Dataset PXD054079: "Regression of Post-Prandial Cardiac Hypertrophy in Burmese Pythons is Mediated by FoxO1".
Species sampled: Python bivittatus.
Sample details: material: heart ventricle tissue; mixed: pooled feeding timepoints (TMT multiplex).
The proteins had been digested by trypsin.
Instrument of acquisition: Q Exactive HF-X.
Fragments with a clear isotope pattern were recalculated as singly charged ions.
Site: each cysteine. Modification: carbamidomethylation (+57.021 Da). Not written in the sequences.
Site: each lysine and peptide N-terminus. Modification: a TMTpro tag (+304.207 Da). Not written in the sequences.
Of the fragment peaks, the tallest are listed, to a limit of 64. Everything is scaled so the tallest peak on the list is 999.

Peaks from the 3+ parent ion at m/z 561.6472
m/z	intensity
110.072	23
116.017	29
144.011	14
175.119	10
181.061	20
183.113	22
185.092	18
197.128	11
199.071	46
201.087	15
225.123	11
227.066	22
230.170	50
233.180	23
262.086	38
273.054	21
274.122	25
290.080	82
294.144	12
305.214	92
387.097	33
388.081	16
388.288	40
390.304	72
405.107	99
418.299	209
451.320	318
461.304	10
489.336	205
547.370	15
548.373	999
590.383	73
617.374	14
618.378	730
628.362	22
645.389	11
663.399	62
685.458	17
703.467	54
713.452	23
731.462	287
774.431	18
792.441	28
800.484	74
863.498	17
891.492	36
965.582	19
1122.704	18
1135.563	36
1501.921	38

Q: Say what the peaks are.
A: 451.320 = y1 +K, 548.373 = y2 +P, 663.399 = y3 +D, 792.441 = y4 +E, 418.299 = b1 +I, 489.336 = b2 +A, 618.378 = b3 +E, 731.462 = b4 +L, 891.492 = b5 +C, 1135.563 = b7 +ED, 645.389 = y3-H2O, 774.431 = y4-H2O, 713.452 = b4-H2O, 390.304 = a1, 590.383 = a3, 703.467 = a4, 863.498 = a5, 201.087 = AE internal, 262.086 = CE-CO internal, 274.122 = LC internal, 290.080 = CE internal, 387.097 = CED-H2O internal, 405.107 = CED internal, 305.214 = intact tag

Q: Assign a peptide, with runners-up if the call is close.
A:
  IAELCEDPK - 0.99

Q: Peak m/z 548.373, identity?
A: m/z 548.373 is due to y2, that is, the last 2 residues (PK), charge 1+.

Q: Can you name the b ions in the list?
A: b1, b2, b3, b4, b5 and b7.

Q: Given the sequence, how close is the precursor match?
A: Error in ppm: -0.5 (calculated m/z 561.6475).

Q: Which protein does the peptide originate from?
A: Vinculin (VCL, A0A9F2N7E9), residues 418 to 426.